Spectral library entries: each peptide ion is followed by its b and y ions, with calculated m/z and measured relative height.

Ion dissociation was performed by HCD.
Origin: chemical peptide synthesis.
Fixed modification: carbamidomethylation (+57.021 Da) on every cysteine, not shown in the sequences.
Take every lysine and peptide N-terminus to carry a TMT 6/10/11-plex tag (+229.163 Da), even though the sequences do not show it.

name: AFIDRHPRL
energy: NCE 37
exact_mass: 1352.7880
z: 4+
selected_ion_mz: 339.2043
data:
  - [132.102, 2, "y1"]
  - [193.132, 6, "y3^2+"]
  - [261.661, 4, "y4^2+"]
  - [288.203, 11, "y2"]
  - [301.207, 100, "b1"]
  - [339.712, 10, "y5^2+"]
  - [385.256, 36, "y3"]
  - [397.225, 34, "y6^2+"]
  - [416.748, 3, "b5^2+"]
  - [448.276, 34, "b2"]
  - [453.767, 7, "y7^2+"]
  - [522.315, 8, "y4"]
  - [561.360, 3, "b3"]
  - [676.387, 4, "b4"]

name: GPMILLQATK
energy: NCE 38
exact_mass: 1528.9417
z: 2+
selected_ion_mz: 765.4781
data:
  - [287.192, 51, "b1"]
  - [376.276, 57, "y1"]
  - [384.244, 10, "b2"]
  - [395.255, 1, "y5^2+"]
  - [477.323, 46, "y2"]
  - [515.285, 73, "b3"]
  - [548.361, 54, "y3"]
  - [622.386, 2, "y9^2+"]
  - [628.369, 100, "b4"]
  - [676.419, 49, "y4"]
  - [741.453, 82, "b5"]
  - [789.503, 44, "y5"]
  - [854.537, 42, "b6"]
  - [902.587, 40, "y6"]
  - [982.596, 29, "b7"]
  - [1015.671, 8, "y7"]
  - [1053.633, 13, "b8"]
  - [1146.712, 3, "y8"]
  - [1154.681, 4, "b9"]
  - [1243.765, 7, "y9"]

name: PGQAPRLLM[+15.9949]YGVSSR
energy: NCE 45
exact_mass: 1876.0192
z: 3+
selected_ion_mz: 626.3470
data:
  - [175.119, 100, "y1"]
  - [262.151, 20, "y2"]
  - [349.183, 16, "y3"]
  - [384.244, 22, "b2"]
  - [408.189, 3, "y7^2+"]
  - [418.751, 32, "b6^2+"]
  - [448.251, 7, "y4"]
  - [475.293, 8, "b7^2+"]
  - [505.273, 33, "y5"]
  - [512.303, 85, "b3"]
  - [531.835, 21, "b8^2+"]
  - [583.340, 89, "b4"]
  - [605.352, 29, "b9^2+"]
  - [668.336, 41, "y6"]
  - [680.393, 7, "b5"]
  - [715.395, 6, "b11^2+"]
  - [836.494, 3, "b6"]
  - [1041.540, 3, "y9"]
  - [1294.694, 2, "y11"]

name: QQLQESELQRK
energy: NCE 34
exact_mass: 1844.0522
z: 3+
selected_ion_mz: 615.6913
data:
  - [266.692, 3, "y2^2+"]
  - [358.229, 31, "b1"]
  - [376.276, 22, "y1"]
  - [387.263, 56, "y4^2+"]
  - [486.287, 28, "b2"]
  - [495.301, 81, "y6^2+"]
  - [559.822, 9, "y7^2+"]
  - [599.371, 31, "b3"]
  - [623.851, 16, "y8^2+"]
  - [680.393, 19, "y9^2+"]
  - [727.430, 16, "b4"]
  - [735.399, 12, "b10^2+"]
  - [744.423, 100, "y10^2+"]
  - [856.473, 25, "b5"]
  - [943.505, 6, "b6"]
  - [1072.547, 16, "b7"]

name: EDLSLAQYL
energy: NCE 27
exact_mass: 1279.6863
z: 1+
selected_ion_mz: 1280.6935
data:
  - [359.213, 11, "b1"]
  - [474.240, 36, "b2"]
  - [587.324, 27, "b3"]
  - [674.356, 38, "b4"]
  - [787.440, 64, "b5"]
  - [858.477, 92, "b6"]
  - [986.536, 100, "b7"]
  - [1149.599, 60, "b8"]

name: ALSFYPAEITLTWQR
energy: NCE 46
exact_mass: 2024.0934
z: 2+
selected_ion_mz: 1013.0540
data:
  - [175.119, 30, "y1"]
  - [301.207, 100, "b1"]
  - [303.178, 8, "y2"]
  - [414.291, 44, "b2"]
  - [489.257, 5, "y3"]
  - [501.323, 47, "b3"]
  - [590.305, 3, "y4"]
  - [648.392, 20, "b4"]
  - [703.389, 2, "y5"]
  - [804.436, 2, "y6"]
  - [811.455, 17, "b5"]
  - [917.520, 2, "y7"]
  - [979.545, 2, "b7"]
  - [1108.588, 2, "b8"]
  - [1214.653, 2, "y10"]

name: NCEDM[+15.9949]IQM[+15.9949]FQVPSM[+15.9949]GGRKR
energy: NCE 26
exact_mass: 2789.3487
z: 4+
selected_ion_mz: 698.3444
data:
  - [378.552, 10, "y8^3+"]
  - [503.284, 10, "y11^3+"]
  - [504.244, 5, "b2"]
  - [552.295, 20, "y12^3+"]
  - [567.324, 85, "y8^2+"]
  - [594.982, 55, "y13^3+"]
  - [616.858, 45, "y9^2+"]
  - [632.676, 15, "y14^3+"]
  - [680.888, 75, "y10^2+"]
  - [681.688, 10, "y15^3+"]
  - [748.313, 45, "b4"]
  - [754.422, 90, "y11^2+"]
  - [827.940, 100, "y12^2+"]
  - [891.969, 60, "y13^2+"]
  - [895.349, 85, "b5"]
  - [948.511, 10, "y14^2+"]
  - [1008.433, 50, "b6"]
  - [1136.491, 15, "b7"]

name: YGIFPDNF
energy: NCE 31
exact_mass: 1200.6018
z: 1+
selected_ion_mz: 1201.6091
data:
  - [280.129, 2, "y2"]
  - [393.234, 19, "b1"]
  - [450.255, 46, "b2"]
  - [492.209, 16, "y4"]
  - [563.339, 100, "b3"]
  - [639.277, 9, "y5"]
  - [710.407, 89, "b4"]
  - [807.460, 1, "b5"]
  - [922.487, 35, "b6"]
  - [1036.530, 10, "b7"]

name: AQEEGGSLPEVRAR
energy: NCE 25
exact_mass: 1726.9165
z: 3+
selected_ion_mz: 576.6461
data:
  - [251.166, 100, "y4^2+"]
  - [364.214, 100, "y6^2+"]
  - [521.294, 100, "y10^2+"]
  - [585.815, 50, "y11^2+"]
  - [727.421, 100, "y6"]
  - [888.426, 50, "b7"]

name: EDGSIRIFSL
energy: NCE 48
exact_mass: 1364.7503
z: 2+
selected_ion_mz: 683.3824
data:
  - [132.102, 14, "y1"]
  - [219.134, 23, "y2"]
  - [359.213, 29, "b1"]
  - [366.202, 2, "y3"]
  - [444.243, 18, "b6^2+"]
  - [474.240, 49, "b2"]
  - [500.785, 3, "b7^2+"]
  - [531.261, 29, "b3"]
  - [574.319, 1, "b8^2+"]
  - [617.835, 2, "b9^2+"]
  - [618.293, 100, "b4"]
  - [731.377, 22, "b5"]
  - [835.504, 1, "y7"]
  - [892.525, 22, "y8"]
  - [1007.552, 5, "y9"]

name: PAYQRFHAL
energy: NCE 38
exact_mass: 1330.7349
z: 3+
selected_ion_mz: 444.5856
data:
  - [132.102, 24, "y1"]
  - [203.139, 13, "y2"]
  - [340.198, 3, "y3"]
  - [398.260, 6, "b2"]
  - [423.245, 100, "b5^2+"]
  - [496.779, 29, "b6^2+"]
  - [561.323, 12, "b3"]
  - [565.309, 34, "b7^2+"]
  - [600.827, 2, "b8^2+"]
  - [643.367, 2, "y5"]
  - [689.382, 5, "b4"]
  - [771.426, 2, "y6"]
  - [934.489, 1, "y7"]
  - [992.552, 2, "b6"]

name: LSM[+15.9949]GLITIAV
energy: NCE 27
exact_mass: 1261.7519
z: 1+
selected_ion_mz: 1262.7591
data:
  - [343.254, 12, "b1"]
  - [430.286, 9, "b2"]
  - [577.322, 13, "b3"]
  - [634.343, 6, "b4"]
  - [747.427, 43, "b5"]
  - [860.511, 92, "b6"]
  - [920.512, 3, "y9"]
  - [961.559, 64, "b7"]
  - [1074.643, 100, "b8"]
  - [1145.680, 71, "b9"]

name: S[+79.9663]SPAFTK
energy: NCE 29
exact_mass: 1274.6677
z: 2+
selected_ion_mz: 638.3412
data:
  - [376.276, 40, "y1"]
  - [397.169, 81, "b1"]
  - [477.323, 24, "y2"]
  - [484.201, 26, "b2"]
  - [624.392, 19, "y3"]
  - [652.290, 6, "b4"]
  - [695.429, 12, "y4"]
  - [792.482, 100, "y5"]
  - [799.359, 8, "b5"]
  - [879.514, 68, "y6"]